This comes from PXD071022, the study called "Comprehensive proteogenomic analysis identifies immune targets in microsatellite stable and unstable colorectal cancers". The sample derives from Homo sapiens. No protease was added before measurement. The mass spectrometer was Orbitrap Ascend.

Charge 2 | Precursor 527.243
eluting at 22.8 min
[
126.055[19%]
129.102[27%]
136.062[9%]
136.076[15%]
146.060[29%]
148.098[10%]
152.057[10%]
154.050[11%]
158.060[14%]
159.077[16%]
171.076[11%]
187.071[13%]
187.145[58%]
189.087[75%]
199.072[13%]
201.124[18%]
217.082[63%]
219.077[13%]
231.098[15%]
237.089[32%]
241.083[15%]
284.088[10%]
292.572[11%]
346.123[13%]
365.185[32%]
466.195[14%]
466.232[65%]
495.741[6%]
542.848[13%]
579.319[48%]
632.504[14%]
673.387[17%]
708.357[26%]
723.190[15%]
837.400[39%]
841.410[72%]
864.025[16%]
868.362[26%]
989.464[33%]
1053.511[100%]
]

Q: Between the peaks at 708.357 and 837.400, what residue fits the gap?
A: It works out to 129.043, which fits glutamate (E) (residue mass 129.043).

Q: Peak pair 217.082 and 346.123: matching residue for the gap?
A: The step is 129.041; glutamate (E) has residue mass 129.043 and matches it.

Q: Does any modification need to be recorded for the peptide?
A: Yes (oxidation on M9).

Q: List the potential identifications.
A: SEEELTKAM[Oxidation]
Probability: 99%
Not ruled out: n/a

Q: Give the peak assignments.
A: 189.087 a2+ | 466.232 y4+ | 217.082 b2+ | 579.319 y5+ | 837.400 y7+ | 365.185 y3+ | 237.089 y2+ | 708.357 y6+ | 219.077 y2-H2O+ | 346.123 b3+ | 199.072 b2-H2O+